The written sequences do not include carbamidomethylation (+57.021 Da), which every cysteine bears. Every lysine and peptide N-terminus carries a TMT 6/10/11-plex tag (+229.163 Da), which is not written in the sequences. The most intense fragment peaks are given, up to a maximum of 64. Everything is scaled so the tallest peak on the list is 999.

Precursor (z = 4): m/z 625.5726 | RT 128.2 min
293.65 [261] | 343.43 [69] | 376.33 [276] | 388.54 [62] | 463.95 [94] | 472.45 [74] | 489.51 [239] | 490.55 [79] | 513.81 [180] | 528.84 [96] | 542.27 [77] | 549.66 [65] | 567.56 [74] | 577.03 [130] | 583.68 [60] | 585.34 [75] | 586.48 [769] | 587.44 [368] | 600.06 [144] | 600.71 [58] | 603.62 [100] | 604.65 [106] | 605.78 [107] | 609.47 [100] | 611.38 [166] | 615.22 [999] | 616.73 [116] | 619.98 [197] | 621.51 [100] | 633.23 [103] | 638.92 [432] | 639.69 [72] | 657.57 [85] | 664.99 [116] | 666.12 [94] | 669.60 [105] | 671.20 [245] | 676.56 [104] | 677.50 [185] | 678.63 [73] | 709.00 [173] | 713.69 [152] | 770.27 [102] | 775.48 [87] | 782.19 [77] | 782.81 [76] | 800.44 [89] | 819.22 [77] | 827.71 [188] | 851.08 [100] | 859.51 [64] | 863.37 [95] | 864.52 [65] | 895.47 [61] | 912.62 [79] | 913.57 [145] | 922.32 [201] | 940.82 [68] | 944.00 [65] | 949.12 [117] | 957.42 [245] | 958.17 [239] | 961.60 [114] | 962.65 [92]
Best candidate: IFNNGADLSGITEENAPLK with a calcium ion in place of two protons (+37.947 Da); the site is not settled [strong, 90%]
Fragment assignments: y1 = 376.33 | y2 = 489.51 | y3 = 586.48 | y4 = 657.57 | y11++ = 713.69 | y12++ = 770.27 | y13++ = 827.71 | y14++ = 863.37 | b1 = 343.43 | b5 = 775.48 | b7 = 961.60 | b13++ = 800.44 | b15++ = 922.32 | b16++ = 957.42 | y3 M+1 = 587.44

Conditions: The sample was obtained from Mus musculus. Sample conditions: strain: Diversity Outbred; material: heart; mixed in run: 10 mice of ages 6, 12 and 18 months, both sexes. Protease for the digest: trypsin. How were the spectra acquired? On Orbitrap Fusion, using CID. Low-resolution MS/MS; allow 0.5 m/z on fragment masses.